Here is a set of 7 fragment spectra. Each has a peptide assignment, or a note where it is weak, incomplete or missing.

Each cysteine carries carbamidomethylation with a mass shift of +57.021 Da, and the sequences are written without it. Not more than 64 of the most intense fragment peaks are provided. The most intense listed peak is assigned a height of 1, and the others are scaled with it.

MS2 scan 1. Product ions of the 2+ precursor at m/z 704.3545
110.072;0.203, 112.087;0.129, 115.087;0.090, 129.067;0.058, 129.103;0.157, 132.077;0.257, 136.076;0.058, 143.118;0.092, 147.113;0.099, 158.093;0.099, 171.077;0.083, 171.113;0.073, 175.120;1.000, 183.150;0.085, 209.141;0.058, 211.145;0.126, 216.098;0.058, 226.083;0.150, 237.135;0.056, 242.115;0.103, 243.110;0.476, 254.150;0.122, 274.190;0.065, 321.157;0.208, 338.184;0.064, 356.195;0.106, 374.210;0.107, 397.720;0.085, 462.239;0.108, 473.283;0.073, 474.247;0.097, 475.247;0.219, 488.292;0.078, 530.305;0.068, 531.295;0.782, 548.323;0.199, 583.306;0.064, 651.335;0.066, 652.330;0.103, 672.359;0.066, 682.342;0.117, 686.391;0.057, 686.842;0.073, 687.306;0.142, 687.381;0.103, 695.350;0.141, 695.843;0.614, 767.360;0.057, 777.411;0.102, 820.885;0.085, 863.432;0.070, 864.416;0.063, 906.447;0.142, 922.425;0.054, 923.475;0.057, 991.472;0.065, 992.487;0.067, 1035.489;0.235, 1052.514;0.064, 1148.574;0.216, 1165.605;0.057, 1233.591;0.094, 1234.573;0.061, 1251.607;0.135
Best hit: NQLEENTFTRR (99%)
Formula: C58H94N20O21; Calculated monoisotopic mass: 1406.6902 Da; Share of listed intensity explained: 45%; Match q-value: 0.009; Neutral mass: 1406.694 Da; Order not fixed by the main ion series: N1-Q2, N6-R10
Peak assignments: y1 +R at 175.120; y6(2+) at 397.720; y7 +E at 923.475; y7(2+) at 462.239; y8 +E at 1052.514; y9 +L at 1165.605; y9(2+) at 583.306; b2 +NQ at 243.110; b3 +L at 356.195; b10 at 1233.591; y1-NH3 at 158.093; y6-NH3 at 777.411; y7-NH3 at 906.447; y8-NH3 at 1035.489; y9-NH3 at 1148.574; b2-NH3 at 226.083; b3-H2O at 338.184; precursor-H2O(2+) at 695.350; precursor-NH3(2+) at 695.843; int NT at 216.098; imm R-NH3 at 112.087

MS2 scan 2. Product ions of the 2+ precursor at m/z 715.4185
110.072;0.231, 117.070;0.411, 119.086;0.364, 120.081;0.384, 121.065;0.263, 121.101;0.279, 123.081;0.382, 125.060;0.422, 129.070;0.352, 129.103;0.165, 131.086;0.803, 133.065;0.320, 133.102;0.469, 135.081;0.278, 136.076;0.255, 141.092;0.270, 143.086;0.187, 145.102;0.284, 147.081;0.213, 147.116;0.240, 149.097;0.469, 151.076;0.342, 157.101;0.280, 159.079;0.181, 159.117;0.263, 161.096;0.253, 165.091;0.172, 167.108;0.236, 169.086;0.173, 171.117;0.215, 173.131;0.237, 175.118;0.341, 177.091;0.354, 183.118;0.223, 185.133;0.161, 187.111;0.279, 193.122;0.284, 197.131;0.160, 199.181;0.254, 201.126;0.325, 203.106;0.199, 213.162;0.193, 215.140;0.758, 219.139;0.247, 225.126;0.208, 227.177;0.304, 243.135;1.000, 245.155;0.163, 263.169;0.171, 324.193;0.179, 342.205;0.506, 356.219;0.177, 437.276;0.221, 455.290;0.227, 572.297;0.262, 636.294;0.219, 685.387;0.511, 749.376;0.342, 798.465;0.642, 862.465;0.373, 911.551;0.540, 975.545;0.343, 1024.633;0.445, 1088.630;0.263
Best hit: ELVLLLLQWM(+15.99)R (99%)
Formula: C67H112N16O16S; Calculated monoisotopic mass: 1428.8163 Da; Share of listed intensity explained: 34%; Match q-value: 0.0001; Neutral mass: 1428.822 Da; Order not fixed by the main ion series: E1-L2, Q8-M10
Peak assignments: y1 +R at 175.118; y4 +QWM(+15.99) at 636.294; y5 +L at 749.376; y6 +L at 862.465; y7 +L at 975.545; y8 +L at 1088.630; b2 +EL at 243.135; b3 +V at 342.205; b4 +L at 455.290; y4-CH4SO at 572.297; y6-CH4SO at 798.465; y7-CH4SO at 911.551; y8-CH4SO at 1024.633; b2-H2O at 225.126; b3-H2O at 324.193; b4-H2O at 437.276; a2 at 215.140

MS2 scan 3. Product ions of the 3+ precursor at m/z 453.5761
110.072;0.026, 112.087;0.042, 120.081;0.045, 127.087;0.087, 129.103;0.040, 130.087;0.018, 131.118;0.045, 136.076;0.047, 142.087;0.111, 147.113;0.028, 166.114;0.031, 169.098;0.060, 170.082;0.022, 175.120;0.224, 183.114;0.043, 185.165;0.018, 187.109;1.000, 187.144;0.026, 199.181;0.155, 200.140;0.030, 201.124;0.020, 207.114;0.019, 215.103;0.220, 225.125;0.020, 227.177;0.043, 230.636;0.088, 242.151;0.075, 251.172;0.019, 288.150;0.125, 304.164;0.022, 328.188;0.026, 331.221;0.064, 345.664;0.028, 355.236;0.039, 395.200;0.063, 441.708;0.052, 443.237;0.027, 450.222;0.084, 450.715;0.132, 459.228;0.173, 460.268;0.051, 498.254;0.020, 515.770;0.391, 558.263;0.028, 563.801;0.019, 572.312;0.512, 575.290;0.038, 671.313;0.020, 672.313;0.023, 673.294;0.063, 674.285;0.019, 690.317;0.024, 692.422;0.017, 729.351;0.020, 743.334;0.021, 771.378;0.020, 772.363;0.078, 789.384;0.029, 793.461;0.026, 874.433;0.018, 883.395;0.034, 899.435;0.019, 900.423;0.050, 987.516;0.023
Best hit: DVLLQVDDERR picked at isotope +1 (90%)
Formula: C56H96N18O21; Calculated monoisotopic mass: 1356.6997 Da; Share of listed intensity explained: 80%; Neutral mass: 1357.706 Da (M+1 peak); Order not fixed by the main ion series: D1-V2
Peak assignments: y1 +R at 175.120; y2 +R at 331.221; y2(2+) at 166.114; y3 +E at 460.268; y3(2+) at 230.636; y4 +D at 575.290; y4(2+) at 288.150; y5 +D at 690.317; y5(2+) at 345.664; y6 +V at 789.384; y6(2+) at 395.200; y7(2+) +Q at 459.228; y8(2+) +L at 515.770; y9(2+) +L at 572.312; b2 +DV at 215.103; b3 +L at 328.188; y3-NH3 at 443.237; y4-NH3 at 558.263; y5-H2O at 672.313; y5-NH3 at 673.294; y6-H2O at 771.378; y6-NH3 at 772.363; y7-H2O at 899.435; y7-NH3 at 900.423; y7-H2O(2+) at 450.222; y7-NH3(2+) at 450.715; y9-NH3(2+) at 563.801; a2 at 187.109; int LL-CO at 199.181; int LL at 227.177; int LQ at 242.151; int LLQ at 355.236; imm R-NH3 at 112.087

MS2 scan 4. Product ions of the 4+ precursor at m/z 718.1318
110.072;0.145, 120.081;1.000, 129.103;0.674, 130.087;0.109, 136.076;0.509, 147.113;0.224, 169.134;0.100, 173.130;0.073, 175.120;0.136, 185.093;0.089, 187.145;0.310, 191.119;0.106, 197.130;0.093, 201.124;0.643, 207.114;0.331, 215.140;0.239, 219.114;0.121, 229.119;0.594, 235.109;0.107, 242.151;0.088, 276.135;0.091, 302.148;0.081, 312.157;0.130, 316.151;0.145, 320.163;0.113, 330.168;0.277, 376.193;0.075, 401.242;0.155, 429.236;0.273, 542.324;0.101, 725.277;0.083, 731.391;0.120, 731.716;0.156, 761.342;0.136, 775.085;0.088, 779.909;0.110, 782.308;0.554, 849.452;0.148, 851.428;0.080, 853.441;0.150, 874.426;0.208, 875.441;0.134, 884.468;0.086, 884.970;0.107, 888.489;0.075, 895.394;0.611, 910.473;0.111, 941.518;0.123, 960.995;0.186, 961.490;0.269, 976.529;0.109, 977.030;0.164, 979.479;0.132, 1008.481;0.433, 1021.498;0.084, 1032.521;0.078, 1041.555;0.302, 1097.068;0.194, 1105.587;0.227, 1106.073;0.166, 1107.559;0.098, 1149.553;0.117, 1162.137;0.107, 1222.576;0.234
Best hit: VEFATLQEALAHALTEKEGKDQELAK (60%)
Neutral mass: 2868.498 Da
Peak assignments: y1 +K at 147.113; y8 at 888.489; y16(2+) at 884.468; y18(2+) +AL at 976.529; b2 +VE at 229.119; b3 +F at 376.193; y1-H2O at 129.103; y1-NH3 at 130.087; a2 at 201.124; int FAT at 320.163; imm H at 110.072; imm F at 120.081; y16(2+) iso1 at 884.970; y18(2+) iso1 at 977.030

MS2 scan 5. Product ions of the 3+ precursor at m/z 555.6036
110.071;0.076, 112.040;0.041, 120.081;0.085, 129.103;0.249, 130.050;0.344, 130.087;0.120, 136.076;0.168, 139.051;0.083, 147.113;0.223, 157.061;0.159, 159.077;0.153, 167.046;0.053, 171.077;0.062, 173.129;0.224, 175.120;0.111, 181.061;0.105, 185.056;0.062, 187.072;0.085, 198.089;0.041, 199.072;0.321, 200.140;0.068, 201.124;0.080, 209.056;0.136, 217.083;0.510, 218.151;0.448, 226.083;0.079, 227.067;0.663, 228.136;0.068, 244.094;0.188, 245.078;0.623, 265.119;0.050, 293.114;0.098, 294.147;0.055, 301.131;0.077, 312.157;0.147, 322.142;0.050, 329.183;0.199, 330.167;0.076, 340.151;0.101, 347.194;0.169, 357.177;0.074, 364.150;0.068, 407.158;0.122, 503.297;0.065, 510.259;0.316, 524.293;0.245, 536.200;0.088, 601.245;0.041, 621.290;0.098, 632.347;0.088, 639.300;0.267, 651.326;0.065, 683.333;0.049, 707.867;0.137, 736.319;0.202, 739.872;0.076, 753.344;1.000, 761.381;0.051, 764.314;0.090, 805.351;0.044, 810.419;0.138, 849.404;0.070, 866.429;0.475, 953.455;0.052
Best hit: DALDRSM(+15.99)VEEGTGLR (90%)
Formula: C66H113N21O27S; Calculated monoisotopic mass: 1663.7835 Da; Share of listed intensity explained: 9%; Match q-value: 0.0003; Neutral mass: 1663.789 Da; Order not fixed by the main ion series: D1-A2, D4-M7, G11-L14
Peak assignments: y1 +R at 175.120; y5 at 503.297; y6 +E at 632.347; y7 +E at 761.381; y12(2+) at 683.333; y13(2+) +L at 739.872; b2 +DA at 187.072; b7 at 805.351; y12-CH4SO(2+) at 651.326; y13-CH4SO(2+) at 707.867; a2 at 159.077

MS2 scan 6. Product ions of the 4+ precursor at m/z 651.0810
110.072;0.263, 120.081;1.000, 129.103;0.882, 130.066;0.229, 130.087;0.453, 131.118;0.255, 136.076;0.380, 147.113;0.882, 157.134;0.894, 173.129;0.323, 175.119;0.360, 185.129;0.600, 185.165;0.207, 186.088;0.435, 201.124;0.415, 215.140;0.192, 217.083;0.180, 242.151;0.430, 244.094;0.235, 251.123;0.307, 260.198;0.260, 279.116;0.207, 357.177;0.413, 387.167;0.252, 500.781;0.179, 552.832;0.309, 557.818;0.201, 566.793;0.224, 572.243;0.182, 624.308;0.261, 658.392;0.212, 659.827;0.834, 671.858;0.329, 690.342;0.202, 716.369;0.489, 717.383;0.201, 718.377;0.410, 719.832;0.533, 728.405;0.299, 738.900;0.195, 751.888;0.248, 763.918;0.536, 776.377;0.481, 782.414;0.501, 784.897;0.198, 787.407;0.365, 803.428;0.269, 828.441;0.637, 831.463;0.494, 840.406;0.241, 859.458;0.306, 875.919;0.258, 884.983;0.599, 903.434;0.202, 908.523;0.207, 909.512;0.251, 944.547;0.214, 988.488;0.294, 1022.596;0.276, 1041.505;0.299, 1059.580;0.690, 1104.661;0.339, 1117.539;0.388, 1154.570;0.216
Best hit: QFQADFTSLSDQEPLHVAQALQK (60%)
Neutral mass: 2600.295 Da
Peak assignments: y1 +K at 147.113; y6 at 658.392; y10 at 1104.661; y10(2+) at 552.832; y13(2+) +DQE at 738.900; y14(2+) +S at 782.414; y1-H2O at 129.103; y1-NH3 at 130.087; b3-NH3 at 387.167; b5-H2O at 572.243; imm H at 110.072; imm F at 120.081

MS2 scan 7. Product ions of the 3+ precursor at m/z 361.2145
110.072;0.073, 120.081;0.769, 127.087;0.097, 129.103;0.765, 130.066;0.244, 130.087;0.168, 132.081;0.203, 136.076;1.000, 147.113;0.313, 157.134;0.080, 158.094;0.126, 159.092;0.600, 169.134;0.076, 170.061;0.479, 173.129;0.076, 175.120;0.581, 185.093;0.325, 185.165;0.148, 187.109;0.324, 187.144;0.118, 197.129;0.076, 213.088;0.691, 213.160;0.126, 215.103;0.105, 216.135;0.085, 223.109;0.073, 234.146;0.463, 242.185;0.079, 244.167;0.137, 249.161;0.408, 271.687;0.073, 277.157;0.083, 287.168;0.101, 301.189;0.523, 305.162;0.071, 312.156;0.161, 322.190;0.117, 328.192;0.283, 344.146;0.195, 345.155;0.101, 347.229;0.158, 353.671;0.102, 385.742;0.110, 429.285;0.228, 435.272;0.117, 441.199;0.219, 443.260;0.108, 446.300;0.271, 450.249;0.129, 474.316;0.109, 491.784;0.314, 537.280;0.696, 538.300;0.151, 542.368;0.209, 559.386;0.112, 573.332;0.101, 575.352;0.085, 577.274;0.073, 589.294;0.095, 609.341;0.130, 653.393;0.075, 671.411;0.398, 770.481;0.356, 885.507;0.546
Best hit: VPDVEIKGPK (99%)
Formula: C49H84N12O15; Calculated monoisotopic mass: 1080.6179 Da; Share of listed intensity explained: 34%; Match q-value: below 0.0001; Neutral mass: 1080.622 Da; Order not fixed by the main ion series: none
Peak assignments: y1 +K at 147.113; y2 +P at 244.167; y3 +G at 301.189; y4 +K at 429.285; y5 +I at 542.368; y5(2+) at 271.687; y6 +E at 671.411; y7 +V at 770.481; y7(2+) at 385.742; y8 +D at 885.507; y8(2+) at 443.260; y9(2+) +P at 491.784; y9(3+) at 328.192; b2 +VP at 197.129; b3 +D at 312.156; y1-H2O at 129.103; y1-NH3 at 130.087; a2 at 169.134; int DVE at 344.146; int PDVE at 441.199

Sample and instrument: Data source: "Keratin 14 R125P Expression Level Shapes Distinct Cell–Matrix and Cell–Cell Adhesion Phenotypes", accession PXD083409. The biological material was derived from Homo sapiens. Cells grown 72 h, crosslinked with DTBP, lysed in RIPA, cell bodies washed off, adhesion complexes scraped, acetone-precipitated, in-gel trypsin digested; nanoLC-MS/MS (UltiMate 3000, Q Exactive HF, 60 min gradient), Mascot/Scaffold spectral counting. Sample conditions: material: integrin adhesion complexes from keratinocytes; time: 72 h culture; extract: DTBP-crosslinked integrin adhesion complex isolation, in-gel trypsin digestion. Proteins were proteolysed with trypsin. For these measurements the instrument was Q Exactive HF.